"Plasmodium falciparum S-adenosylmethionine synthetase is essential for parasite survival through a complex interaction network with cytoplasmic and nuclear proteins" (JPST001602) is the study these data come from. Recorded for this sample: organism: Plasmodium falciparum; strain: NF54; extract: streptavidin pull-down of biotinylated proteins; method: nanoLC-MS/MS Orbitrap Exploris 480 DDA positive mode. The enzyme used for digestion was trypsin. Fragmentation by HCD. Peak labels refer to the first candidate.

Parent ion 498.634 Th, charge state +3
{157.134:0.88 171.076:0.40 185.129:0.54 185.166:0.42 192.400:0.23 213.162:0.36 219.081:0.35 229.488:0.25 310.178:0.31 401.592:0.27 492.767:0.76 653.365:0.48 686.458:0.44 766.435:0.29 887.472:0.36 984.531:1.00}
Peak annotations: 157.134 = a2; 185.129 = b2; 185.166 = int(LV-CO); 213.162 = int(LV); 492.767 = y8++; 653.365 = y5; 887.472 = y7; 984.531 = y8
Assignment: IALVLPSFHEVLR
Posterior probability: 0.85
Other contenders: something else - 0.15
Mods: none
Bonds covered: 4 of 12
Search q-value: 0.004
Neutral mass: 1492.880 Da
Cleavage: one end was not made by the enzyme